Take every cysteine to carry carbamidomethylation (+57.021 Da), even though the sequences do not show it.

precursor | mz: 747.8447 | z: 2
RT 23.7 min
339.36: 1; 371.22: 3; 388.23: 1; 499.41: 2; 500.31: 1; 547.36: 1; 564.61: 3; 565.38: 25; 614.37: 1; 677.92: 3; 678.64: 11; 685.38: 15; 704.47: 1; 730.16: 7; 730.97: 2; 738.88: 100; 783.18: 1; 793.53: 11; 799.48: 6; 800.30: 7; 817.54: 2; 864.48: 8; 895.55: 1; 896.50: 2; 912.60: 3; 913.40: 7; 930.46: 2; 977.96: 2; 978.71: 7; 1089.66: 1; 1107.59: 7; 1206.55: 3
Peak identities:
y3: 339.36
y5: 565.38
y6: 678.64
y7: 793.53
y8: 864.48
y9: 978.71
y10: 1107.59
y11: 1206.55
b7: 817.54
b8: 930.46
b3-NH3: 371.22
b6-NH3: 685.38
b7-H2O: 799.48
b7-NH3: 800.30
b8-H2O: 912.60
b8-NH3: 913.40
precursor-H2O(2+): 738.88
Likeliest peptide: QCVENADLPEGEK(+6)
Estimated confidence: high
Next best: n/a
Formula: C54[13C]6H97N17O25S
Calculated monoisotopic mass: 1493.6764 Da
Mass error: -1.0 ppm
Backbone bonds with an ion: 8 of 12
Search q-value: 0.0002
From protein: 26S proteasome non-ATPase regulatory subunit 1 (Psmd1, Q3TXS7)
Position in protein: 111-123
Organism: Mus musculus
Order not shown by the fragments: Q1-C2, P9-E10, G11-K13

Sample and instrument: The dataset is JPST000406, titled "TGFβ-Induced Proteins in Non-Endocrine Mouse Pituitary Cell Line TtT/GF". Sample organism: Mus musculus. Experimental condition: strain: TtT/GF; material: cultured cells; silac mix: vehicle (light) and TGFβ (heavy); fraction: fraction 2. The protease here was trypsin. The instrument was LTQ Orbitrap. Fragment masses are of low resolution, good to about 0.5 m/z.